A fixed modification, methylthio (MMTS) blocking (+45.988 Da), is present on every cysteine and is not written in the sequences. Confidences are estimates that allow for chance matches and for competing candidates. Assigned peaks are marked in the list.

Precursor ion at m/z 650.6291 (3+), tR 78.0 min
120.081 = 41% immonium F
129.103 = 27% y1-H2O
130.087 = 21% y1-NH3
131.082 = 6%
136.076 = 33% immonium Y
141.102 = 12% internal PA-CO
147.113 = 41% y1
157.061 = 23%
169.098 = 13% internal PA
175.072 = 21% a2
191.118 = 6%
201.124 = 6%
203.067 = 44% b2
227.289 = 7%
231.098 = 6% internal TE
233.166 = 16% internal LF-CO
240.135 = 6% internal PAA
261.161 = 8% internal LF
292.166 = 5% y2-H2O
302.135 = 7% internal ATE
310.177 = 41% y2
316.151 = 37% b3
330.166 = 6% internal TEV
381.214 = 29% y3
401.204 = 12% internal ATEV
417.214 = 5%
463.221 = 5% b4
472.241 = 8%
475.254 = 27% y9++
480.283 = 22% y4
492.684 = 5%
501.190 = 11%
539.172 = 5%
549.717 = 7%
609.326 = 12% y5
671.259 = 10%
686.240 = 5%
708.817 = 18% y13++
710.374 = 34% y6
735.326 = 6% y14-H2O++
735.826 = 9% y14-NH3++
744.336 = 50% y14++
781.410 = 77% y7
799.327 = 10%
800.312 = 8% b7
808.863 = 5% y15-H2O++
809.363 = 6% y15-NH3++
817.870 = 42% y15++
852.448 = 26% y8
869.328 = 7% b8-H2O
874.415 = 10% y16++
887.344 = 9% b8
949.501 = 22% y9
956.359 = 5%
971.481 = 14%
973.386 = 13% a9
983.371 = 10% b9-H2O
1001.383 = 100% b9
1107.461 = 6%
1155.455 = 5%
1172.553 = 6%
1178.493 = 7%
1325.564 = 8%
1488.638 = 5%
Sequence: SDLFADESNPAATEVAYK with a sodium ion in place of a proton (+21.982 Da); the site is not settled
Estimated confidence: 0.90
Other contenders: none close

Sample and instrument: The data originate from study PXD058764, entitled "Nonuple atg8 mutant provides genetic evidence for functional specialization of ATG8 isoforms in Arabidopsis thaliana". Sample species: Arabidopsis thaliana. Conditions of this sample: strain: Col-0; material: seedlings, 7-day-old; extract: streptavidin pull-down of biotinylated proteins, on-bead trypsin digest. Proteolysis was carried out with trypsin. Instrument: Orbitrap Exploris 480, HCD.